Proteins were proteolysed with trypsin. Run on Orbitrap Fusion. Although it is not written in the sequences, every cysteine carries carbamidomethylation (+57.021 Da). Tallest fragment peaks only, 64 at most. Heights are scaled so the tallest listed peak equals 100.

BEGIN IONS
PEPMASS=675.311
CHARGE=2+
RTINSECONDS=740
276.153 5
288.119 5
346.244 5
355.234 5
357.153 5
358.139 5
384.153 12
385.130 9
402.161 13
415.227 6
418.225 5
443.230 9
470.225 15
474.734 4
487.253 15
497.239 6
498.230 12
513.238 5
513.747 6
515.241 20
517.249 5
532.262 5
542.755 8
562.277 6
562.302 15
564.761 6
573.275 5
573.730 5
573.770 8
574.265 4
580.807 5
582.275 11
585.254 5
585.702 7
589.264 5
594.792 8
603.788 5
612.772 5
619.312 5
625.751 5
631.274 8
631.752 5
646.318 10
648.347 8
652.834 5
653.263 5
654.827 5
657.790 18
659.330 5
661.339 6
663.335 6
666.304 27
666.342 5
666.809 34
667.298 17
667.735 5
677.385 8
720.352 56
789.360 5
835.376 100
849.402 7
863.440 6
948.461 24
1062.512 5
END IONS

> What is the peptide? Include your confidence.
GETNIDGTTNAEK - secure

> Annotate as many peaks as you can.
276.153: y2, 562.277: y5, 663.335: y6, 720.352: y7, 835.376: y8, 948.461: y9, 474.734: y9^2, 1062.512: y10, 582.275: y11^2, 288.119: b3, 402.161: b4, 515.241: b5, 443.230: y4-18, 573.275: y11-18^2, 573.770: y11-17^2, 384.153: b4-18, 385.130: b4-17, 497.239: b5-18, 487.253: a5, 666.304: p-18^2, 666.809: p-17^2

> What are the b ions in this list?
b3, b4 and b5.

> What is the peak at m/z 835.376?
It is y8 at m/z 835.376: the last 8 residues (DGTTNAEK), charge 1+.

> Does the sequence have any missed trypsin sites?
None were missed.

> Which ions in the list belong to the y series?
y2, y5, y6, y7, y8, y9, y10 and y11.